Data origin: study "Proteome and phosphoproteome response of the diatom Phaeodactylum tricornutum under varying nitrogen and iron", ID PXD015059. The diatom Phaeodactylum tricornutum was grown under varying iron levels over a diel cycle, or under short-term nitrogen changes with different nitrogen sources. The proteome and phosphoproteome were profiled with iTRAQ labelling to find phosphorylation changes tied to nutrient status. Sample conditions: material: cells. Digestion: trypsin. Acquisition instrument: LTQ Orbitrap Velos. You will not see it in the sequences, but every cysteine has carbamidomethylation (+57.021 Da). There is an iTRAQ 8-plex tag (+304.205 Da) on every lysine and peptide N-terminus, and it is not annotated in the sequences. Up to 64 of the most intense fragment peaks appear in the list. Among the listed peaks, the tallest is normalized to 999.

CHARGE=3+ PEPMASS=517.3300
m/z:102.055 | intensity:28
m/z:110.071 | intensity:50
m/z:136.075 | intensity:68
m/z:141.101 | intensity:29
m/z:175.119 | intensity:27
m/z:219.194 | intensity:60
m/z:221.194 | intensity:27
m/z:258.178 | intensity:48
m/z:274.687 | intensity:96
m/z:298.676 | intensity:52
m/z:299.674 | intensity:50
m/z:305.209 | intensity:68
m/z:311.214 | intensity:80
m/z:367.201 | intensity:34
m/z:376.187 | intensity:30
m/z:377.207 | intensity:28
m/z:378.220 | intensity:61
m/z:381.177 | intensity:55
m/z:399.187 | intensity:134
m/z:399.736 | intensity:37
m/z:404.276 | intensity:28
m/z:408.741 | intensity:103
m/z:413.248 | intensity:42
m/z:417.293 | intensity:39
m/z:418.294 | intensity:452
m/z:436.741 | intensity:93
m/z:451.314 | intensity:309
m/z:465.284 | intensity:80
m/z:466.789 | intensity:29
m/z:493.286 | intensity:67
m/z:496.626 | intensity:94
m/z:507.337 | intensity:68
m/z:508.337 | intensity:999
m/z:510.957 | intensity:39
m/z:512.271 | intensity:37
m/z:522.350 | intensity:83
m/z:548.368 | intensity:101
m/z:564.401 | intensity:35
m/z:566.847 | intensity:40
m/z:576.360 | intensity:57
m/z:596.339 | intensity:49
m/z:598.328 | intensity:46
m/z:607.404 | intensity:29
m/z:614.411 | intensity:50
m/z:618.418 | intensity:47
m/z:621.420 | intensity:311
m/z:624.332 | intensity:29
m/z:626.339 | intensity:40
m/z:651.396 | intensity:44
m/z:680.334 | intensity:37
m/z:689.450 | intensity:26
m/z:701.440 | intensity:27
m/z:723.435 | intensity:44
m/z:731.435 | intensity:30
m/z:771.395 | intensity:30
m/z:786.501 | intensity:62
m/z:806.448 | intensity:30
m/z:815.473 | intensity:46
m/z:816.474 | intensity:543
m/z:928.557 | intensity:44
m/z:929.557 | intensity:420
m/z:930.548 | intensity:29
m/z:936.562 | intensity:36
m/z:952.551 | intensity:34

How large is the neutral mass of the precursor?
Using (m/z − 1.00728) × 3, the mass is 1548.968 Da.

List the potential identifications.
IPVSDLIGK
Chance of being right: 99%

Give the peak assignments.
y1: 451.314
y2: 508.337
y3: 621.420
y3++: 311.214
y6: 936.562
y8++: 566.847
b1: 418.294
b3: 614.411
b4: 701.440
b5: 816.474
b6: 929.557
int(PVSD): 399.187
int(PVSDL): 512.271
intact tag: 305.209